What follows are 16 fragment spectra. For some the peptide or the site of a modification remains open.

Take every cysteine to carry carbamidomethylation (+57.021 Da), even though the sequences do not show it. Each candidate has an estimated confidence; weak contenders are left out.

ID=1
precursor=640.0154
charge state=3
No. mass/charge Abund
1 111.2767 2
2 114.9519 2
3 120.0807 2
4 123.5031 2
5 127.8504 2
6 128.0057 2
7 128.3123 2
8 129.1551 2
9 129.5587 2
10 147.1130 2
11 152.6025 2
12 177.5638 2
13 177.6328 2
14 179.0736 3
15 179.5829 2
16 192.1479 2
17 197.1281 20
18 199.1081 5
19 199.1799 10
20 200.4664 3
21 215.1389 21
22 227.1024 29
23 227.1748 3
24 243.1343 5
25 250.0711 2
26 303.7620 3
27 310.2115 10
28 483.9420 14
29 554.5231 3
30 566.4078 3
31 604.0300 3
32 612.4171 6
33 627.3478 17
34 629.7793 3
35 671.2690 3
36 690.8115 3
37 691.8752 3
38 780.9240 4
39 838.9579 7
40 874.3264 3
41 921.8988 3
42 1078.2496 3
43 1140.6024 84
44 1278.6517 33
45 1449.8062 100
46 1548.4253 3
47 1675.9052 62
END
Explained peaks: 120.0807: imm F, 147.1130: y1, 197.1281: PV internal, 199.1081: PE-CO internal, 215.1389: a2, 227.1024: PE internal, 243.1343: b2, 310.2115: PVL internal, 627.3478: y11++, 780.9240: y14-H2O++, 1140.6024: y10, 1449.8062: y13, 1675.9052: y15
Match: ELPEPVLPADLHEALFK (90%)
Molecular formula: C90H140N20O26 | Error: -0.2 ppm | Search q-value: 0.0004 | Protein's organism: Mus musculus

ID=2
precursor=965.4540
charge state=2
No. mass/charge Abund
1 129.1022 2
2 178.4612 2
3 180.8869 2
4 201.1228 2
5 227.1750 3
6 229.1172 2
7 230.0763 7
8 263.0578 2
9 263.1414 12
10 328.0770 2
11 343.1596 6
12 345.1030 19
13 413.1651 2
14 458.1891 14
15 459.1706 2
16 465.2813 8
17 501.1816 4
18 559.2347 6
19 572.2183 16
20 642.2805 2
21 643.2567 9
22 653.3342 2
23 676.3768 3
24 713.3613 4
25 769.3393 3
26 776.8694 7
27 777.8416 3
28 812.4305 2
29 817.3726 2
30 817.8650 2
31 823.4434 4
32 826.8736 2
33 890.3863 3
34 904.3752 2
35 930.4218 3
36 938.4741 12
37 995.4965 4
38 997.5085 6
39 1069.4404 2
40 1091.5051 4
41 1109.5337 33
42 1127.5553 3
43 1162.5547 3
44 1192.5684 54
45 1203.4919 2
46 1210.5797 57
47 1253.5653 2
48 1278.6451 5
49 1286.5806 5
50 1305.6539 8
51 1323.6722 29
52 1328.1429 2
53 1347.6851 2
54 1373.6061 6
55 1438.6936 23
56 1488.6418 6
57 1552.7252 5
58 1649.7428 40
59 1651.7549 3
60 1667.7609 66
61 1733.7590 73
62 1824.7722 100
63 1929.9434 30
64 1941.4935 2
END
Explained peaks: 713.3613: y5, 812.4305: y6, 997.5085: y8, 1109.5337: y9-NH3, 1286.5806: y10, 1373.6061: y11, 1488.6418: y12
Match: LTGGIDSCEGQVEVYFR (90%)
Molecular formula: C83H128N22O29S | Error: -0.2 ppm | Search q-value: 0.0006 | Protein's organism: Mus musculus

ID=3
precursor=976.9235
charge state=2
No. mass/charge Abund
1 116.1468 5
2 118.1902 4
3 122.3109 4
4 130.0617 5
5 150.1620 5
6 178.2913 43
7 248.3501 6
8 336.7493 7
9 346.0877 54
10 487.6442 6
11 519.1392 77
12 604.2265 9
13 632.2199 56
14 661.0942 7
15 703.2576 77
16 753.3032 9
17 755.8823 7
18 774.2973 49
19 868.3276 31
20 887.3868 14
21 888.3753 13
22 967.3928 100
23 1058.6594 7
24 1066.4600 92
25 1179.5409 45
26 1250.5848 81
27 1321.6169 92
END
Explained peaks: 346.0877: DDD internal, 519.1392: b4, 604.2265: a5, 632.2199: b5, 703.2576: b6, 753.3032: y7, 774.2973: b7, 868.3276: y8, 887.3868: b8, 967.3928: y9, 1066.4600: y10, 1179.5409: y11, 1250.5848: y12, 1321.6169: y13
Match: (+42.01)-MDDDIAALVVDNGSGMCK (90%)
Molecular formula: C78H129N21O31S3 | Error: -0.1 ppm | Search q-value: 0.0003 | Protein's organism: Mus musculus

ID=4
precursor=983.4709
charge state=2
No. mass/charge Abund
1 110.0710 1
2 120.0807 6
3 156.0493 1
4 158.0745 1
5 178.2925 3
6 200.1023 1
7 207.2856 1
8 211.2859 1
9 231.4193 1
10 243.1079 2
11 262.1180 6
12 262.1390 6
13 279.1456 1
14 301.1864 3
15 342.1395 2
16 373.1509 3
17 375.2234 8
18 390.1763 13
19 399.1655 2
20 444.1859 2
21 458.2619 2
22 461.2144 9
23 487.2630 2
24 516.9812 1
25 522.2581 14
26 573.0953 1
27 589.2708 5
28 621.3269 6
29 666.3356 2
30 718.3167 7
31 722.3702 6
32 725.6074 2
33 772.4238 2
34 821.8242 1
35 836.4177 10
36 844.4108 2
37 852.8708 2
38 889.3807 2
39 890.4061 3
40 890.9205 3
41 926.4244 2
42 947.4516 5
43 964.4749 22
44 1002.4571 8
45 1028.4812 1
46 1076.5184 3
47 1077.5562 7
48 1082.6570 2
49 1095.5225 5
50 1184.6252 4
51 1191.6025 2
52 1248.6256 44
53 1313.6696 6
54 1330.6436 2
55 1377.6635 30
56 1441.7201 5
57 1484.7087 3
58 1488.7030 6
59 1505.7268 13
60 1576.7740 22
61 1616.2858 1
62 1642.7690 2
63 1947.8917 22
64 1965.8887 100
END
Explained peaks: 120.0807: imm F, 200.1023: QA internal, 243.1079: NQ internal, 262.1180: b2, 262.1390: y2, 373.1509: b3-NH3, 375.2234: y3, 390.1763: b3, 444.1859: b4-NH3, 458.2619: y4-CH4SO, 461.2144: b4, 522.2581: y4, 589.2708: b5, 621.3269: y5, 718.3167: b6, 722.3702: y6, 772.4238: y7-CH4SO, 836.4177: y7, 889.3807: b8, 947.4516: y8-NH3, 964.4749: y8, 1002.4571: b9, 1077.5562: y9, 1184.6252: y11-CH4SO, 1191.6025: y10, 1248.6256: y11, 1313.6696: y12-CH4SO, 1377.6635: y12, 1441.7201: y13-CH4SO, 1488.7030: y13-NH3, 1505.7268: y13, 1576.7740: y14
Match: FNQAQEGNIQNTVM(+15.99)LDK (99%)
Molecular formula: C82H132N24O30S | Error: +0.5 ppm | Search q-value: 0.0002 | Protein's organism: Mus musculus

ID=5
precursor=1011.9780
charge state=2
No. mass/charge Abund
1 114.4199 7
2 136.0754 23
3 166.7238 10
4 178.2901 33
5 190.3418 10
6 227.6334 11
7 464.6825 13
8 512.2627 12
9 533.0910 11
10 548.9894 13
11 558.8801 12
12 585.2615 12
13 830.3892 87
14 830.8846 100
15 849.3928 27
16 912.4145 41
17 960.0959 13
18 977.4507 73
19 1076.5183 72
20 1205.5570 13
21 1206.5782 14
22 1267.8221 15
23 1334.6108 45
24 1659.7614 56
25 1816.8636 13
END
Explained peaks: 136.0754: imm Y, 830.3892: y14++, 830.8846: y14++ M+1, 849.3928: y7, 977.4507: y8, 1076.5183: y9, 1205.5570: y10, 1334.6108: y11, 1659.7614: y14
Match: ISYPDLEEVQTLDDTER (90%)
Molecular formula: C86H135N21O35 | Error: -0.7 ppm | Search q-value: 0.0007 | Protein's organism: Mus musculus

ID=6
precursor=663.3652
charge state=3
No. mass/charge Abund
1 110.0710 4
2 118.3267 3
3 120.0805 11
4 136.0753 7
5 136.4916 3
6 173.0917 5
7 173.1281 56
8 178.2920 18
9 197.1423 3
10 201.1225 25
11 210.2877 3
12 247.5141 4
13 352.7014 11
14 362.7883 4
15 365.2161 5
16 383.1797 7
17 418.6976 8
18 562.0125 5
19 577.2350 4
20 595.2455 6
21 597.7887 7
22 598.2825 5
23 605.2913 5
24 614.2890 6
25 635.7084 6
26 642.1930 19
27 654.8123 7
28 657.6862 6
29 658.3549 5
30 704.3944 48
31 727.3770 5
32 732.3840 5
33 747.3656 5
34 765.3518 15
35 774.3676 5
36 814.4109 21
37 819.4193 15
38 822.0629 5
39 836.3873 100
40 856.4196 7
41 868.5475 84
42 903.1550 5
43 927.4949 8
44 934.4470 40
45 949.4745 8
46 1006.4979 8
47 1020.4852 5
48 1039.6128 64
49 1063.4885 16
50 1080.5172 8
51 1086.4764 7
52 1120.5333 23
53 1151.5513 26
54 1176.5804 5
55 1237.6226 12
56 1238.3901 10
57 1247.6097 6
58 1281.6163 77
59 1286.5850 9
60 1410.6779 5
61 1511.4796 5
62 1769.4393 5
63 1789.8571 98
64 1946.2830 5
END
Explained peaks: 110.0710: imm H, 383.1797: b8++, 418.6976: b9++, 577.2350: b6-H2O, 595.2455: b6, 657.6862: precursor-NH3+++, 765.3518: b8, 836.3873: b9, 868.5475: y8, 949.4745: b10, 1006.4979: b11, 1039.6128: y10, 1120.5333: b12
Match: HEAGEALGAIGNPEVLGLLK (90%)
Molecular formula: C88H146N24O28 | Error: -0.0 ppm | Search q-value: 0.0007 | Protein's organism: Mus musculus

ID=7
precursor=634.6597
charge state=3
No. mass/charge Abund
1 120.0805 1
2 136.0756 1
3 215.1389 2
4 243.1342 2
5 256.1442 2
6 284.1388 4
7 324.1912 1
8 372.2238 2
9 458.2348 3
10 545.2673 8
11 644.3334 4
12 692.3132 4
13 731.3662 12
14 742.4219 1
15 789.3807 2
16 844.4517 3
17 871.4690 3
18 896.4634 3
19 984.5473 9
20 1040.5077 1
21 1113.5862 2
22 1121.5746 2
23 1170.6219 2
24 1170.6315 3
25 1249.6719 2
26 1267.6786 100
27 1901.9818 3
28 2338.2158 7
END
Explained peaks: 324.1912: b3-H2O, 545.2673: y5, 644.3334: y6, 731.3662: y7, 789.3807: b7, 844.4517: y8, 1040.5077: b10-H2O, 1113.5862: y11
Match: DIIMTQSPATLSVTPGDR (90%)
Molecular formula: C80H136N22O29S | Error: +0.4 ppm | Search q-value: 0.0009 | Protein's organism: Mus musculus

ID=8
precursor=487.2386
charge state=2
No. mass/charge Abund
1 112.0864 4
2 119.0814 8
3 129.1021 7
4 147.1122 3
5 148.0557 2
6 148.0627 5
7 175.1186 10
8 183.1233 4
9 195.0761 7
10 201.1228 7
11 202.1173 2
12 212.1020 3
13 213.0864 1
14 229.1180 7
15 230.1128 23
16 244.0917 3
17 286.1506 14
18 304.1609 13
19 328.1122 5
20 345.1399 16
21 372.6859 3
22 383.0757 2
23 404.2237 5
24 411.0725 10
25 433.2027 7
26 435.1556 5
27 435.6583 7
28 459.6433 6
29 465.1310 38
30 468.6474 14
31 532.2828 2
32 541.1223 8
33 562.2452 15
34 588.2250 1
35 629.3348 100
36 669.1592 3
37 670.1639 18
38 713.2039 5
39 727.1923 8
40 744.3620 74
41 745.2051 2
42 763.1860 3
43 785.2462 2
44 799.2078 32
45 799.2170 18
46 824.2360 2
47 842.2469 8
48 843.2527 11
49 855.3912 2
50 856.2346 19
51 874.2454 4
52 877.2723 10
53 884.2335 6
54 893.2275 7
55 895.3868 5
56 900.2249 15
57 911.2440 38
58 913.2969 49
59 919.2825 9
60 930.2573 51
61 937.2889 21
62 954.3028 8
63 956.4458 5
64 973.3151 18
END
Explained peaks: 112.0864: imm R-NH3, 175.1186: y1, 202.1173: a2, 212.1020: b2-H2O, 213.0864: b2-NH3, 230.1128: b2, 286.1506: y3-NH3, 328.1122: b3-NH3, 345.1399: b3, 372.6859: y7++, 404.2237: y4, 532.2828: y5, 629.3348: y6, 744.3620: y7, 855.3912: y8-NH3
Match: TQDPQTAGR (99%)
Molecular formula: C38H64N14O16 | Error: +0.2 ppm | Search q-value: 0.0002 | Protein's organism: Mus musculus

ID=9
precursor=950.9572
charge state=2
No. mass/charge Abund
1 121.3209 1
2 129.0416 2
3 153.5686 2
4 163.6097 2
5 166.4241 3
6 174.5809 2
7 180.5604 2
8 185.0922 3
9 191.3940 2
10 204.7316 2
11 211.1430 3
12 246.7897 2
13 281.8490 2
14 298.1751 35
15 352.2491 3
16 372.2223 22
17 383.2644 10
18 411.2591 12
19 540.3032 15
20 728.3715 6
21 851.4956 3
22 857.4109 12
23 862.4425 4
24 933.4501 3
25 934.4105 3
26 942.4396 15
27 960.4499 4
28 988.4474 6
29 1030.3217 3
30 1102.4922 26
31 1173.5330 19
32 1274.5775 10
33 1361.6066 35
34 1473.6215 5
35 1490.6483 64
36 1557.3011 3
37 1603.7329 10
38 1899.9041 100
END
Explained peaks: 185.0922: b2, 211.1430: PL internal, 298.1751: b3, 372.2223: y3, 383.2644: a4, 411.2591: b4, 540.3032: b5, 857.4109: y7, 942.4396: precursor-NH3++, 988.4474: y8, 1102.4922: y9, 1173.5330: b11, 1274.5775: y11, 1361.6066: y12, 1473.6215: y13-NH3, 1490.6483: y13, 1603.7329: y14
Match: SPLIESTANMENNQPQK (99%)
Molecular formula: C78H129N23O30S | Error: +0.1 ppm | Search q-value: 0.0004 | Protein's organism: Mus musculus

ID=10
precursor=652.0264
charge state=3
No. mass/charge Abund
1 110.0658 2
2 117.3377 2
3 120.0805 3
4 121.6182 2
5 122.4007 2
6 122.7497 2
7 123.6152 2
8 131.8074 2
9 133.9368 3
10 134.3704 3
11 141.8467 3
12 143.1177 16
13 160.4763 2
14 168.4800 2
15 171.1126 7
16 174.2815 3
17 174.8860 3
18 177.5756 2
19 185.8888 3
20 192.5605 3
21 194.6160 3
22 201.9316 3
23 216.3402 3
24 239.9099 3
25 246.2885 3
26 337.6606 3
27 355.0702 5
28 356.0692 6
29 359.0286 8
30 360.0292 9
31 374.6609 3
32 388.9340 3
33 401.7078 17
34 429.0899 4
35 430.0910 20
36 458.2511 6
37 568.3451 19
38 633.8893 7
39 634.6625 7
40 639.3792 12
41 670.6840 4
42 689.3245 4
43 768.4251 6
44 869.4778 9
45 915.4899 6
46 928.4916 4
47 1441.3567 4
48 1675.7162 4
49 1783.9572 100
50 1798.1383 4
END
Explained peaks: 143.1177: a2, 171.1126: b2, 568.3451: y5, 639.3792: y6, 689.3245: PEEHPV internal, 768.4251: y7, 869.4778: y8, 1783.9572: y16
Match: VAPEEHPVLLTEAPLNPK (60%); alternatively VAPDEHPILLTEAPLNPK (25%)
More than one sequence is compatible with the scan.

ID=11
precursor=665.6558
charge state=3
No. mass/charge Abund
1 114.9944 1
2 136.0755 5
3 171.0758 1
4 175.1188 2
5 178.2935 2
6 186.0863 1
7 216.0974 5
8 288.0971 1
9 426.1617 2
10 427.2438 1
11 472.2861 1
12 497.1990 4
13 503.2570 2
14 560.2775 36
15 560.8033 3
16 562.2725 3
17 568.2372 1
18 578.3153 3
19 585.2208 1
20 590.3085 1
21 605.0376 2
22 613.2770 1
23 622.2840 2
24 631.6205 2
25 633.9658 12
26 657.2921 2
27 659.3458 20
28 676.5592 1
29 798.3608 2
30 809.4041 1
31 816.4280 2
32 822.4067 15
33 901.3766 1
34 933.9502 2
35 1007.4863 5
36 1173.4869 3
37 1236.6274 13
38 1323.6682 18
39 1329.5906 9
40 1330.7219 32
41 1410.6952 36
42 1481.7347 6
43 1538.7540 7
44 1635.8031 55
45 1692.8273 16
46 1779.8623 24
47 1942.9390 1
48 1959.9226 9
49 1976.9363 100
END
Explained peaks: 175.1188: y1, 216.0974: b2, 427.2438: y7++, 497.1990: b6-NH3, 568.2372: b7-NH3, 590.3085: y11++, 809.4041: y17-H2O++, 933.9502: y20++, 1236.6274: y12, 1323.6682: y13, 1410.6952: y14, 1481.7347: y15, 1538.7540: y16, 1635.8031: y17, 1692.8273: y18, 1779.8623: y19
Match: QSSGPGASSGPGGDHSELIVR (99%)
Molecular formula: C81H131N27O32 | Error: +0.1 ppm | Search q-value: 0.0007 | Protein's organism: Mus musculus

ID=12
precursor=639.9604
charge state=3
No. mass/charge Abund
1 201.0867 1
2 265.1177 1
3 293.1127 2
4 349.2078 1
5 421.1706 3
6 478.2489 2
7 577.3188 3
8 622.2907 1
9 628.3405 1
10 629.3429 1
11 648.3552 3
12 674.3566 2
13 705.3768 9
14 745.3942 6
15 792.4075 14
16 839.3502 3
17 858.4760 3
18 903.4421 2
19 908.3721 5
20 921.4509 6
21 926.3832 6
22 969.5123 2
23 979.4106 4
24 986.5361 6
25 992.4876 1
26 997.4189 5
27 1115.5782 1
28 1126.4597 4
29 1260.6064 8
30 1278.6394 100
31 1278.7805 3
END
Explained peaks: 349.2078: y3, 478.2489: y4, 577.3188: y5, 648.3552: y6, 705.3768: y7, 792.4075: y8, 839.3502: b8, 903.4421: y9-H2O, 908.3721: b9-H2O, 921.4509: y9, 926.3832: b9, 979.4106: b10-H2O, 992.4876: y10, 997.4189: b10, 1126.4597: b11
Match: GIGHEESESAESGAVETTK (99%)
Molecular formula: C77H124N22O35 | Error: -0.3 ppm | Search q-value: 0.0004 | Protein's organism: Mus musculus

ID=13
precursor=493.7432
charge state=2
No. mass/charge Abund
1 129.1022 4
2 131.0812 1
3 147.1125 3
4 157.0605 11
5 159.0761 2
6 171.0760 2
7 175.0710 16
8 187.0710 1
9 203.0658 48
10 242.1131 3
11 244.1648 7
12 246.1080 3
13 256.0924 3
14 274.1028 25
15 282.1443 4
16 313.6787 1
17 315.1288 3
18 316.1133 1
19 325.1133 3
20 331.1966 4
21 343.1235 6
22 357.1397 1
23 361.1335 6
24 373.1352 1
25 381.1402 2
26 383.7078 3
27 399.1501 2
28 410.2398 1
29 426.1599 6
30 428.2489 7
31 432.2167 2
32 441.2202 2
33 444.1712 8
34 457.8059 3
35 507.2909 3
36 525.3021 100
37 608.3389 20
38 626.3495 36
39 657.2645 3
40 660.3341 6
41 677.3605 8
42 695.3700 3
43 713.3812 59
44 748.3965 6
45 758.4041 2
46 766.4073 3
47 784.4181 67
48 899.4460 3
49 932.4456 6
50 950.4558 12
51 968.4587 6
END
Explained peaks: 129.1022: y1-H2O, 131.0812: AS-CO internal, 147.1125: y1, 159.0761: AS internal, 175.0710: a2, 187.0710: DA internal, 203.0658: b2, 244.1648: y2, 246.1080: a3, 256.0924: b3-H2O, 274.1028: b3, 282.1443: PPS internal, 313.6787: y6++, 331.1966: y3, 343.1235: b4-H2O, 361.1335: b4, 383.7078: y8-H2O++, 410.2398: y4-H2O, 428.2489: y4, 441.2202: y9-H2O++, 444.1712: b5-H2O, 507.2909: y5-H2O, 525.3021: y5, 608.3389: y6-H2O, 626.3495: y6, 695.3700: y7-H2O, 713.3812: y7, 766.4073: y8-H2O, 784.4181: y8, 899.4460: y9
Match: SDASTPPSPK (99%)
Molecular formula: C41H67N11O17 | Error: +0.2 ppm | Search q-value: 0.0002 | Protein's organism: Mus musculus

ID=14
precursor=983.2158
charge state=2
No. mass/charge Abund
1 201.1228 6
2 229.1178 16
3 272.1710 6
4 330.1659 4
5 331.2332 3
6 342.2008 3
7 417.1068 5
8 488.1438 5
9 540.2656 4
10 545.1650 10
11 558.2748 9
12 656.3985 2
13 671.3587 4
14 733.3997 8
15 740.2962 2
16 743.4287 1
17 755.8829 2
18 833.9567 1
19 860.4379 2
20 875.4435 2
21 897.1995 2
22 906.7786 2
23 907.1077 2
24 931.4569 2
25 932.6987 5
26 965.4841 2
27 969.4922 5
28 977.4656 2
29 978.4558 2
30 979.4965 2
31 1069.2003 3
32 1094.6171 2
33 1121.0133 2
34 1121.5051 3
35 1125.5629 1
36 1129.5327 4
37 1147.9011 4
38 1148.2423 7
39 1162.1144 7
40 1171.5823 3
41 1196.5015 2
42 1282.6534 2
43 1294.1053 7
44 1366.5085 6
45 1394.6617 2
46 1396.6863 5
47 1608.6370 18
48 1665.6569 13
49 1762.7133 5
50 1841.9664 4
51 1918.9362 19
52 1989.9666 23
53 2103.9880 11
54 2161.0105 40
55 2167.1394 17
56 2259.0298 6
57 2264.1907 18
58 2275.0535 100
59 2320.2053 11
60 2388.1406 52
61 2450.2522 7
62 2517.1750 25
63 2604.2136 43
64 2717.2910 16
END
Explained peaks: -
Match: unassigned

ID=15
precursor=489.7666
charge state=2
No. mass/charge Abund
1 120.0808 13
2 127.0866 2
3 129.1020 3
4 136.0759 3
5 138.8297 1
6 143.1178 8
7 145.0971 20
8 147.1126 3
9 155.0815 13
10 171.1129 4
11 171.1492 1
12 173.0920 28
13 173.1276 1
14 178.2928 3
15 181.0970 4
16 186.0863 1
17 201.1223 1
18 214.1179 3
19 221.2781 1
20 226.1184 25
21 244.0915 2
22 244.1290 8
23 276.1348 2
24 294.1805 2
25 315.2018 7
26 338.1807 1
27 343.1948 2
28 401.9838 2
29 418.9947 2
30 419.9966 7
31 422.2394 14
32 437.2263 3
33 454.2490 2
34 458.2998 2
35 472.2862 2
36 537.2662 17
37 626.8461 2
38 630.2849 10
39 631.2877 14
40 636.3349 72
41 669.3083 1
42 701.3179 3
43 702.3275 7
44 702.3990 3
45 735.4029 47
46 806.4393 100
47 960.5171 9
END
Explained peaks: -
Match: no confident match

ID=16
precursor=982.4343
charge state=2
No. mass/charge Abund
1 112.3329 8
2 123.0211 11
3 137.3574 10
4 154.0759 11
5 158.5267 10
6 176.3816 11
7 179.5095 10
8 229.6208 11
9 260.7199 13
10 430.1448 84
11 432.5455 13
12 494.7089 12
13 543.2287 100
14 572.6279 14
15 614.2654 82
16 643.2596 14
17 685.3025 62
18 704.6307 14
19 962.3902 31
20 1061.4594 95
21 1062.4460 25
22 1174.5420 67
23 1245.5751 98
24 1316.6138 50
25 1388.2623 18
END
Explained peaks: -
Match: unassigned

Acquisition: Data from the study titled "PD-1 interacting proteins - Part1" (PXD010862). The origin of the sample is Mus musculus. Proteins were cut into peptides with trypsin. These spectra were measured on Orbitrap Fusion Lumos. Where isotope peaks gave a fragment's charge, it was converted to its singly charged m/z.